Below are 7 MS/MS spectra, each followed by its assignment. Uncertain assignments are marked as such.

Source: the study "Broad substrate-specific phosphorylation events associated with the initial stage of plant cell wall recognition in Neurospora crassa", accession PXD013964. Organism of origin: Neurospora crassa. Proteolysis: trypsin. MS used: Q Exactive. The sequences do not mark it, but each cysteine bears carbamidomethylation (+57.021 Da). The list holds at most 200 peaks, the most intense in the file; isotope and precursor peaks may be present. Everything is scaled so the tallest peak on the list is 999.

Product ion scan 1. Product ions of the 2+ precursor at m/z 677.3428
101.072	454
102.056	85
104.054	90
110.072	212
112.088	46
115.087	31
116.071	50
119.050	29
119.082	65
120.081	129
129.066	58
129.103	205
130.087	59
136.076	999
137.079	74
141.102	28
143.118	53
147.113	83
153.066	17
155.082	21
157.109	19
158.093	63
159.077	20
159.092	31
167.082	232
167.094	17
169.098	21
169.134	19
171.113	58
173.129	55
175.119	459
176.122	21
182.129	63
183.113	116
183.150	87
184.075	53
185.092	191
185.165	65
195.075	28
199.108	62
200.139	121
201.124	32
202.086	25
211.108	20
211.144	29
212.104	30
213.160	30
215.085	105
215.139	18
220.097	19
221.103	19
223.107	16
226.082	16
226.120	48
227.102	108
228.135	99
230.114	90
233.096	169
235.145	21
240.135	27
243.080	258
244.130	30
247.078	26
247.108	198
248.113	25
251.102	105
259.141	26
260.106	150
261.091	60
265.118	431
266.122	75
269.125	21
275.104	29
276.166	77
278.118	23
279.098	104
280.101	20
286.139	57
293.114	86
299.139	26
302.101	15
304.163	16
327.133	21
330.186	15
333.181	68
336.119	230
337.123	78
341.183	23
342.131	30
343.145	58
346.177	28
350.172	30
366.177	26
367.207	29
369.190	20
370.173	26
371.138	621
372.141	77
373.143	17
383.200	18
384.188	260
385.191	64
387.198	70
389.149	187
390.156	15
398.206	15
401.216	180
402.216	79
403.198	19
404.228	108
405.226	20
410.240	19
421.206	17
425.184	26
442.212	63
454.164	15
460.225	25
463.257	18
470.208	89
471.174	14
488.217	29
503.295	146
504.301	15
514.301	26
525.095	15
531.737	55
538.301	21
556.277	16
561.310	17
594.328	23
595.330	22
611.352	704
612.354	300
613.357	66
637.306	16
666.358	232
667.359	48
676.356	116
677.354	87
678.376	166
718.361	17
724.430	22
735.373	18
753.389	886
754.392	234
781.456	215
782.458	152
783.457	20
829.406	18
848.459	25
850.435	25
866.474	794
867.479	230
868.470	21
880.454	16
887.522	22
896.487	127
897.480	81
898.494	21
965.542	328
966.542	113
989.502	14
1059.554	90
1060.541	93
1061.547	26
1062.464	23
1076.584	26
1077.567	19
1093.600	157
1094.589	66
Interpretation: EMQVLSYVQTR
Match confidence: secure, 99%
Error: -3.5 ppm | Bonds covered: 9 of 10 | Protein match: Synaptojanin-1 (dot, Q7SFD6) | Protein's organism: Neurospora crassa
Peak annotations: 175.119 [y1]; 276.166 [y2]; 404.228 [y3]; 503.295 [y4]; 666.358 [y5]; 753.389 [y6]; 866.474 [y7]; 965.542 [y8]; 1093.600 [y9]; 261.091 [b2]; 389.149 [b3]; 488.217 [b4]; 157.109 [y1-18]; 158.093 [y1-17]; 259.141 [y2-17]; 387.198 [y3-17]; 735.373 [y6-18]; 848.459 [y7-18]; 1076.584 [y9-17]; 538.301 [y9-18^2]; 243.080 [b2-18]; 371.138 [b3-18]; 470.208 [b4-18]; 102.056 [a1]; 233.096 [a2]; 460.225 [a4]; 173.129 [internal LS-28]; 183.113 [internal LS-18]; 185.165 [internal VL-28]; 200.139 [internal QV-28]; 201.124 [internal LS]; 212.104 [internal QT-18]; 213.160 [internal VL]; 223.107 [internal SY-28]; 228.135 [internal QV]; 230.114 [internal QT]; 251.102 [internal SY]; 260.106 [internal MQ]; 350.172 [internal SYV]; 463.257 [internal VLSY]; 101.072 [imm Q]; 104.054 [imm M]; 112.088 [imm R-17]; 136.076 [imm Y]; 137.079 [imm Y M+1]; 176.122 [y1 M+1]; 372.141 [b3-18 M+1]; 373.143 [b3-18 M+2]; 390.156 [b3 M+1]; 504.301 [y4 M+1]; 667.359 [y5 M+1]; 754.392 [y6 M+1]; 867.479 [y7 M+1]; 966.542 [y8 M+1]

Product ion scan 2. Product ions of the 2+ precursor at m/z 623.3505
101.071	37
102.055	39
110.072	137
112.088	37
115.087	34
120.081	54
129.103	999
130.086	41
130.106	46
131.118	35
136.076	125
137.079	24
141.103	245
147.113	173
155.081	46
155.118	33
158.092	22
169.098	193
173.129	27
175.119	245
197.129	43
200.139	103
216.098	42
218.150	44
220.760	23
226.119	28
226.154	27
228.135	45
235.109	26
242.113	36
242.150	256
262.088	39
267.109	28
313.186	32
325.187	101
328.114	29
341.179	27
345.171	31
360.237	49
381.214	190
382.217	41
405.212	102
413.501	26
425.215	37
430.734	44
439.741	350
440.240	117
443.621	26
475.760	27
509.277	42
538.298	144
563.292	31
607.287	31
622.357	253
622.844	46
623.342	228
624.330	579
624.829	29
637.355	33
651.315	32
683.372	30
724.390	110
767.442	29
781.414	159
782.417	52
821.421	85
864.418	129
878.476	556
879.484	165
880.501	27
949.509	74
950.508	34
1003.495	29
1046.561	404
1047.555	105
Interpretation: AKPAPGSVIYSR
Match confidence: secure, 99%
Error: -1.0 ppm | Bonds covered: 9 of 11 | Protein match: Aerobactin siderophore biosynthesis protein iucB (NCU06062, Q7S4Y8) | Protein's organism: Neurospora crassa
Peak annotations: 175.119 [y1]; 425.215 [y3]; 538.298 [y4]; 637.355 [y5]; 724.390 [y6]; 781.414 [y7]; 878.476 [y8]; 439.741 [y8^2]; 949.509 [y9]; 1046.561 [y10]; 200.139 [b2]; 158.092 [y1-17]; 430.734 [y8-18^2]; 226.119 [internal APG]; 242.113 [internal PGS]; 341.179 [internal PGSV]; 112.088 [imm R-17]; 136.076 [imm Y]; 137.079 [imm Y M+1]; 440.240 [y8^2 M+1]; 782.417 [y7 M+1]; 879.484 [y8 M+1]; 950.508 [y9 M+1]; 1047.555 [y10 M+1]

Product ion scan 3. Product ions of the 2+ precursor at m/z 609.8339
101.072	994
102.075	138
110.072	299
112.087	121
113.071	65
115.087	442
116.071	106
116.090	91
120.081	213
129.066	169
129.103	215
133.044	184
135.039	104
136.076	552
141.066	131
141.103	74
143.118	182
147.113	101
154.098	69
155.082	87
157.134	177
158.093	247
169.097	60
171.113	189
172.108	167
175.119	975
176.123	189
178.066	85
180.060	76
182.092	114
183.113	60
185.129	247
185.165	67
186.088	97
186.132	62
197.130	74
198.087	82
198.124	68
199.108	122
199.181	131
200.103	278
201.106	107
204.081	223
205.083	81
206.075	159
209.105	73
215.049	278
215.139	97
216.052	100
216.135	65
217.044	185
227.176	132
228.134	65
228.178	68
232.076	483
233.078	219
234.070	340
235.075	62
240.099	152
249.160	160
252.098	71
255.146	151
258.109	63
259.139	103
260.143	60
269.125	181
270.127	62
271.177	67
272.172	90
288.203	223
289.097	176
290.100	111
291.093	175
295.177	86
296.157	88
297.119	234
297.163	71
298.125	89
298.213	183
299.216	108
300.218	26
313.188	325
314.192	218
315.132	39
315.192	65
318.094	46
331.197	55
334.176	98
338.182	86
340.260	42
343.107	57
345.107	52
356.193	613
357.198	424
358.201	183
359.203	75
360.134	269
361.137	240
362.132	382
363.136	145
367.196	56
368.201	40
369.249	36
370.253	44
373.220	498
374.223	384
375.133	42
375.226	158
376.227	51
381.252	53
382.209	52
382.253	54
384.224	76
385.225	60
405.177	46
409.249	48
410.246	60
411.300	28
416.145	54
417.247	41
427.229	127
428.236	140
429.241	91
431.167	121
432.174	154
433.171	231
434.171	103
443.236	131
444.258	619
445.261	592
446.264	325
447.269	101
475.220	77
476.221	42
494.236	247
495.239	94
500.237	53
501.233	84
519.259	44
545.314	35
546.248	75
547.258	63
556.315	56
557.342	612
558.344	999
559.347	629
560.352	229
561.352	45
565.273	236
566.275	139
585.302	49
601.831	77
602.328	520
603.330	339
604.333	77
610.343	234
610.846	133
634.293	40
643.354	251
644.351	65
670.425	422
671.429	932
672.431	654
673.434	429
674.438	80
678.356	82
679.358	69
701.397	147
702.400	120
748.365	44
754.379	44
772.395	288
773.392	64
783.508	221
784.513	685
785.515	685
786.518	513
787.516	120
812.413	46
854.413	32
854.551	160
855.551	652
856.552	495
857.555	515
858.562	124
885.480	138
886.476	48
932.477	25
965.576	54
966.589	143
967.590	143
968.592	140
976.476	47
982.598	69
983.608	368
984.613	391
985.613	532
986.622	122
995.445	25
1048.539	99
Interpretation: AVYLESIGNPR
Match confidence: probable, 90%
Error: +10.5 ppm | Bonds covered: 8 of 10 | Protein match: O-acetylhomoserine aminocarboxypropyltransferase (NCU01652, Q1K4Z1) | Protein's organism: Neurospora crassa
Peak annotations: 175.119 [y1]; 272.172 [y2]; 443.236 [y4]; 556.315 [y5]; 643.354 [y6]; 772.395 [y7]; 885.480 [y8]; 1048.539 [y9]; 171.113 [b2]; 334.176 [b3]; 158.093 [y1-17]; 255.146 [y2-17]; 368.201 [y3-18]; 754.379 [y7-18]; 143.118 [a2]; 112.087 [imm R-17]; 136.076 [imm Y]; 176.123 [y1 M+1]; 773.392 [y7 M+1]; 886.476 [y8 M+1]

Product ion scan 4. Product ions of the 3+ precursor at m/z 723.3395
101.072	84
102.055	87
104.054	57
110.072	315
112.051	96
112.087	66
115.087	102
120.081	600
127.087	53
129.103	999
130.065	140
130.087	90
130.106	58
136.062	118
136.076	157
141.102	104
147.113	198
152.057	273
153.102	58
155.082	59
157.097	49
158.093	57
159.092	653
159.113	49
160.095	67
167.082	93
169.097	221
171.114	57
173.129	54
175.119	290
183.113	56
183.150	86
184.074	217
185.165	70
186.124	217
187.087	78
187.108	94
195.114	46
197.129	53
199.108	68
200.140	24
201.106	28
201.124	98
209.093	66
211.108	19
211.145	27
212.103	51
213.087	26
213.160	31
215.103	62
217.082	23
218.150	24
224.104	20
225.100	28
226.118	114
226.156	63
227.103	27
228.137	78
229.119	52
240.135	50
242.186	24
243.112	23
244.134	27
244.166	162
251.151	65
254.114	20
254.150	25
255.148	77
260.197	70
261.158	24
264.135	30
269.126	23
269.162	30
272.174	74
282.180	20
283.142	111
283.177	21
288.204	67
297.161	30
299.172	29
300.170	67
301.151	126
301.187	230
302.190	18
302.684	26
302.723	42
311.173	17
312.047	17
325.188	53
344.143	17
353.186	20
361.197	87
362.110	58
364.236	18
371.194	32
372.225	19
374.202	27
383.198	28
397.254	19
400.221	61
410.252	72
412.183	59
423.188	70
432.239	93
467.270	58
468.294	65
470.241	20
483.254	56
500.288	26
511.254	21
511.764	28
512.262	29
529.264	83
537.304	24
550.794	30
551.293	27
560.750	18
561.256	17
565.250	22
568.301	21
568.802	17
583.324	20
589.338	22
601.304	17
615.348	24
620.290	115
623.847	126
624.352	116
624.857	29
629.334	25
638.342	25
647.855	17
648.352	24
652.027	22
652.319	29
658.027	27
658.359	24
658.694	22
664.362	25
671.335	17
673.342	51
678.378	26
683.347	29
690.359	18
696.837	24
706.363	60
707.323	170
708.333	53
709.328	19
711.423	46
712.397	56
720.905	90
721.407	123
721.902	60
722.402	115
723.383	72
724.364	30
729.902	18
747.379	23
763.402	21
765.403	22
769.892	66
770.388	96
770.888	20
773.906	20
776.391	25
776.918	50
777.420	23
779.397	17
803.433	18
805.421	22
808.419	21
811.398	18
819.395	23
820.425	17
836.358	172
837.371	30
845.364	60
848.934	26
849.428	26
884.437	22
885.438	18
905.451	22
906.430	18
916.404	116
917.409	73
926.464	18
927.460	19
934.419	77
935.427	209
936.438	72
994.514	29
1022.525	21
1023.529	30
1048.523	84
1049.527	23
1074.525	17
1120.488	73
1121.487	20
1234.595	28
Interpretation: RAS[+79.9663]LGPNSAWLVESGMMGPK
Match confidence: probable, 95%
Alternatives: RASLGPNS[+79.9663]AWLVESGMMGPK, outside chance, 5%
Error: +0.5 ppm | Bonds covered: 11 of 19 | Protein match: Kinesin (NCU06144, Q7S5E4) | Protein's organism: Neurospora crassa
Peak annotations (top candidate): 147.113 [y1]; 244.166 [y2]; 301.187 [y3]; 620.290 [y6]; 707.323 [y7]; 836.358 [y8]; 935.427 [y9]; 1048.523 [y10]; 1234.595 [y11]; 696.837 [y13^2]; 565.250 [b5]; 934.419 [b9]; 1120.488 [b10]; 560.750 [b10^2]; 129.103 [y1-18]; 130.087 [y1-17]; 226.156 [y2-18]; 283.177 [y3-18]; 410.252 [b4-98]; 467.270 [b5-98]; 678.378 [b7-98]; 765.403 [b8-98]; 845.364 [b8-18]; 383.198 [b8-98^2]; 423.188 [b8-18^2]; 916.404 [b9-18]; 1022.525 [b10-98]; 511.764 [b10-98^2]; 568.301 [b11-98^2]; 269.126 [internal GPN]; 102.055 [imm E]; 104.054 [imm M]; 112.087 [imm R-17]; 159.092 [imm W]; 130.106 [y1-18 M+1]; 160.095 [imm W M+1]; 302.190 [y3 M+1]; 512.262 [b10-98^2 M+1]; 561.256 [b10^2 M+1]; 568.802 [b11-98^2 M+1]; 708.333 [y7 M+1]; 917.409 [b9-18 M+1]; 936.438 [y9 M+1]; 1049.527 [y10 M+1]; 1121.487 [b10 M+1]

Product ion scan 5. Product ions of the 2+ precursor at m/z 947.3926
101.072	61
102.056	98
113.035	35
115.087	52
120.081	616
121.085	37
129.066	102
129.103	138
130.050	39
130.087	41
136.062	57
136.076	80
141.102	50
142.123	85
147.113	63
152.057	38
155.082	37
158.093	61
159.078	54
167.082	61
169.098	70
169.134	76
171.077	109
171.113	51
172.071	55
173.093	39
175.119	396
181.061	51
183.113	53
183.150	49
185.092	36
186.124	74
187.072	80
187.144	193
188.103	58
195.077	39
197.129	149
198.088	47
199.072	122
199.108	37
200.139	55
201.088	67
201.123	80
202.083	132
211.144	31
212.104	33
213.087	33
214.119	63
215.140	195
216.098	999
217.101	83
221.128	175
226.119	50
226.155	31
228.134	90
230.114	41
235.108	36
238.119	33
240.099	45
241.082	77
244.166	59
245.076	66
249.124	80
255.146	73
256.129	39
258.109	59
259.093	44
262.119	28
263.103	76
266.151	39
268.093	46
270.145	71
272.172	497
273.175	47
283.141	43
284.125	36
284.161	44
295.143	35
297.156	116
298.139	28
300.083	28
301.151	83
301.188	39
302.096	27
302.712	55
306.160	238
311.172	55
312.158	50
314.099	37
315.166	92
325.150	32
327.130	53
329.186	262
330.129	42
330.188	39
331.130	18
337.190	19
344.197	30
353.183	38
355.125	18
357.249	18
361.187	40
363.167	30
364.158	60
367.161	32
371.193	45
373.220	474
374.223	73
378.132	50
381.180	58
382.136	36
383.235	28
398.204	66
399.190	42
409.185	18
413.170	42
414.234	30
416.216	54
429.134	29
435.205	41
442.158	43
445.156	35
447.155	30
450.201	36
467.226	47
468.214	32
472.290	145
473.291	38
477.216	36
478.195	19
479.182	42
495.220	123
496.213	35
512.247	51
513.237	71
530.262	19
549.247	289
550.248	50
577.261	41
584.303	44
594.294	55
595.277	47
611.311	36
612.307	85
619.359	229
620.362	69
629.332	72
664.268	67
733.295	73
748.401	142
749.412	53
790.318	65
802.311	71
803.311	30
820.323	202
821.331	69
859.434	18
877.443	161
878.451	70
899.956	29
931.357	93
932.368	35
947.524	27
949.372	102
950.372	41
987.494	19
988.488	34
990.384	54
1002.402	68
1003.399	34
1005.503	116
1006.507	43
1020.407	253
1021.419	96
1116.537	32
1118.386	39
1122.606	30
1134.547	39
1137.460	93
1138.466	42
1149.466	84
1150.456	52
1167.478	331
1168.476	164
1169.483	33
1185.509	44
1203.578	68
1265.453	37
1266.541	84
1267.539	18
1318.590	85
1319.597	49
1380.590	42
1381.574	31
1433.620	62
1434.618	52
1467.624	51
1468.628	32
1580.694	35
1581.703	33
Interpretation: TNLSNVFAESS[+79.9663]DNEMR
Match confidence: favoured, 80%
Alternatives: TNLSNVFAES[+79.9663]SDNEMR, outside chance, 20%
Protein match: Myb transcription factor (NCU02315, V5ILL9) | Protein's organism: Neurospora crassa
Peak annotations (top candidate): 175.119 [y1]; 306.160 [y2]; 435.205 [y3]; 549.247 [y4]; 664.268 [y5]; 1118.386 [y9]; 1265.453 [y10]; 216.098 [b2]; 329.186 [b3]; 416.216 [b4]; 530.262 [b5]; 629.332 [b6]; 158.093 [y1-17]; 733.295 [y6-98]; 820.323 [y7-98]; 949.372 [y8-98]; 1020.407 [y9-98]; 1167.478 [y10-98]; 1266.541 [y11-98]; 1380.590 [y12-98]; 1467.624 [y13-98]; 1580.694 [y14-98]; 198.088 [b2-18]; 199.072 [b2-17]; 311.172 [b3-18]; 312.158 [b3-17]; 398.204 [b4-18]; 399.190 [b4-17]; 512.247 [b5-18]; 513.237 [b5-17]; 611.311 [b6-18]; 612.307 [b6-17]; 188.103 [a2]; 301.188 [a3]; 173.093 [internal AE-28]; 183.113 [internal LS-18]; 186.124 [internal NV-28]; 200.139 [internal NL-28]; 201.088 [internal AE]; 201.123 [internal LS]; 202.083 [internal SN]; 214.119 [internal NV]; 228.134 [internal NL]; 283.141 [internal SNV-18]; 297.156 [internal NLS-18]; 301.151 [internal SNV]; 315.166 [internal NLS]; 361.187 [internal NVF]; 414.234 [internal LSNV]; 102.056 [imm E]; 120.081 [imm F]; 121.085 [imm F M+1]; 217.101 [b2 M+1]; 330.188 [b3 M+1]; 550.248 [y4 M+1]; 821.331 [y7-98 M+1]; 950.372 [y8-98 M+1]; 1021.419 [y9-98 M+1]; 1168.476 [y10-98 M+1]; 1169.483 [y10-98 M+2]; 1267.539 [y11-98 M+1]; 1468.628 [y13-98 M+1]; 1581.703 [y14-98 M+1]

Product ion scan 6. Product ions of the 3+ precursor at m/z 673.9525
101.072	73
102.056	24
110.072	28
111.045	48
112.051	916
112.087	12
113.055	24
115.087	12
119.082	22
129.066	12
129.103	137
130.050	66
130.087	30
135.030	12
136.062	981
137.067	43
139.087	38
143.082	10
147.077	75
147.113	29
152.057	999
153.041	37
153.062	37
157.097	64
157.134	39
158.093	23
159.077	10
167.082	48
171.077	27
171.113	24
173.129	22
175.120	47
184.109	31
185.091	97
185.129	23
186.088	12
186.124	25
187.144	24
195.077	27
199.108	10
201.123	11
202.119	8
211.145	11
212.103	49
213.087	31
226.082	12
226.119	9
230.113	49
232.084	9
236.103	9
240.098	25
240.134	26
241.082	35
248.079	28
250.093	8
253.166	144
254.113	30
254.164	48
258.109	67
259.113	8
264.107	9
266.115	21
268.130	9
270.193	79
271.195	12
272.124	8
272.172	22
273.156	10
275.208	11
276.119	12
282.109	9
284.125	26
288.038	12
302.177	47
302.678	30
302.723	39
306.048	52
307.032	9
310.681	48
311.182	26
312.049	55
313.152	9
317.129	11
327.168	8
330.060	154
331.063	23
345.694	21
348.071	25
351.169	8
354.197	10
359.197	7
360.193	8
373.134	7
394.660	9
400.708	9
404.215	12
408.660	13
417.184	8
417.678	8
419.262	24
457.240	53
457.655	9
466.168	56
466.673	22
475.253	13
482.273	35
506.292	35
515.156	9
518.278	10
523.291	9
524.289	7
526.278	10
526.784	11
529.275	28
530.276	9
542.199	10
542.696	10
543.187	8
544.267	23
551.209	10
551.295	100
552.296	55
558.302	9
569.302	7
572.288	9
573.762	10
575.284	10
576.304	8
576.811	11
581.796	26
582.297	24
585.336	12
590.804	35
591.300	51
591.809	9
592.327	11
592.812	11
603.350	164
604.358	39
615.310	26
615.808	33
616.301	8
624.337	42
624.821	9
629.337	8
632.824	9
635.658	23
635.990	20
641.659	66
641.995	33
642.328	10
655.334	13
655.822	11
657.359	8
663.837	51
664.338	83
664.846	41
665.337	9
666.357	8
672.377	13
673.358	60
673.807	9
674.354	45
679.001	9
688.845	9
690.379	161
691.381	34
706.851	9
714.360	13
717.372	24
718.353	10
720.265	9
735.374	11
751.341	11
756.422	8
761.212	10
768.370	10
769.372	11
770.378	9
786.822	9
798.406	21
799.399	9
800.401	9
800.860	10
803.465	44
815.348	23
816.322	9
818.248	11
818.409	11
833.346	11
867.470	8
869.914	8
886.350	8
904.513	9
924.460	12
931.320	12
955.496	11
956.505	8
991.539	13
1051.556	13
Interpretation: LGS[+79.9663]SHS[+79.9663]NADSTLSPSSGKK
Match confidence: outside chance, 35%
Alternatives: LGS[+79.9663]S[+79.9663]HSNADSTLSPSSGKK, outside chance, 30%; LGSS[+79.9663]HS[+79.9663]NADSTLSPSSGKK, outside chance, 20%
Protein match: ADF-H domain-containing protein (NCU00432, U9W3H7) | Protein's organism: Neurospora crassa
Peak annotations (top candidate): 147.113 [y1]; 275.208 [y2]; 419.262 [y4]; 506.292 [y5]; 603.350 [y6]; 302.177 [y6^2]; 690.379 [y7]; 345.694 [y7^2]; 803.465 [y8]; 904.513 [y9]; 991.539 [y10]; 171.113 [b2]; 515.156 [b9^2]; 129.103 [y1-18]; 130.087 [y1-17]; 585.336 [y6-18]; 240.134 [b3-98]; 327.168 [b4-98]; 373.134 [b7-98^2]; 408.660 [b8-98^2]; 466.168 [b9-98^2]; 110.072 [imm H]; 302.678 [y6^2 M+1]; 466.673 [b9-98^2 M+1]; 604.358 [y6 M+1]; 691.381 [y7 M+1]

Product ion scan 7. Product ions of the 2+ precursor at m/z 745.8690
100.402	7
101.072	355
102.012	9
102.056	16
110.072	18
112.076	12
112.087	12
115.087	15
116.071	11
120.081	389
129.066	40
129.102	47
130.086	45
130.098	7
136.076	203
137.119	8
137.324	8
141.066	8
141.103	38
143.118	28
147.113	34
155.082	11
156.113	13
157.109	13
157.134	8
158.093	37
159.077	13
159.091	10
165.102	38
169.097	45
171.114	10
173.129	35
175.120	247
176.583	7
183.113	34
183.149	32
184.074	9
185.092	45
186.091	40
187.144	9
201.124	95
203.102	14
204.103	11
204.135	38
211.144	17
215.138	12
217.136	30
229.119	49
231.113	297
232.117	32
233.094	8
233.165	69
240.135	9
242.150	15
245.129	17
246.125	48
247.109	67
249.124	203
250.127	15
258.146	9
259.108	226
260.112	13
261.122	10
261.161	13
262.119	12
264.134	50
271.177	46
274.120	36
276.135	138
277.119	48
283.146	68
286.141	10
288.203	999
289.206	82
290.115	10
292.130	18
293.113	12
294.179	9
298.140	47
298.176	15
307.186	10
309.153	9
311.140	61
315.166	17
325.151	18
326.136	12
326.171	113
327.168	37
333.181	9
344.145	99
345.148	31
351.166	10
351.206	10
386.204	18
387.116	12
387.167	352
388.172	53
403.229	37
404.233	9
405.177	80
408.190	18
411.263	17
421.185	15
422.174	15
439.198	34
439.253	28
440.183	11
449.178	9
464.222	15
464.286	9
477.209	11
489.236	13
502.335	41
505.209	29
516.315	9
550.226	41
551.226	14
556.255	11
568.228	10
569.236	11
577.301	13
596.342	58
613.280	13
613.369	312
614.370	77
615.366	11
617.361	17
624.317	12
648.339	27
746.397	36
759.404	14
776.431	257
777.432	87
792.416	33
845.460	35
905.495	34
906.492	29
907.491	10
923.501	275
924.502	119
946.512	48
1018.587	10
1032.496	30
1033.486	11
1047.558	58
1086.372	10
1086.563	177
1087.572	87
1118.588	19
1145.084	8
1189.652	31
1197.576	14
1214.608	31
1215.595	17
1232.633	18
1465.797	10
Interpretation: EFQYFYPLDIR
Match confidence: secure, 99%
Error: -0.5 ppm | Bonds covered: 9 of 10 | Protein match: Leucine--tRNA ligase, cytoplasmic (leu-6, P10857) | Protein's organism: Neurospora crassa
Peak annotations: 175.120 [y1]; 288.203 [y2]; 403.229 [y3]; 516.315 [y4]; 613.369 [y5]; 307.186 [y5^2]; 776.431 [y6]; 923.501 [y7]; 1086.563 [y8]; 277.119 [b2]; 405.177 [b3]; 157.109 [y1-18]; 158.093 [y1-17]; 271.177 [y2-17]; 386.204 [y3-17]; 596.342 [y5-17]; 759.404 [y6-17]; 905.495 [y7-18]; 259.108 [b2-18]; 387.167 [b3-18]; 550.226 [b4-18]; 102.056 [a1]; 249.124 [a2]; 183.149 [internal PL-28]; 201.124 [internal LD-28]; 211.144 [internal PL]; 229.119 [internal LD]; 261.122 [internal YP]; 264.134 [internal QY-28]; 276.135 [internal FQ]; 283.146 [internal YF-28]; 292.130 [internal QY]; 311.140 [internal YF]; 326.171 [internal PLD]; 408.190 [internal FYP]; 439.198 [internal FQY]; 439.253 [internal PLDI]; 489.236 [internal YPLD]; 101.072 [imm Q]; 112.087 [imm R-17]; 120.081 [imm F]; 136.076 [imm Y]; 250.127 [a2 M+1]; 260.112 [b2-18 M+1]; 289.206 [y2 M+1]; 388.172 [b3-18 M+1]; 404.233 [y3 M+1]; 551.226 [b4-18 M+1]; 614.370 [y5 M+1]; 777.432 [y6 M+1]; 906.492 [y7-18 M+1]; 907.491 [y7-18 M+2]; 924.502 [y7 M+1]; 1087.572 [y8 M+1]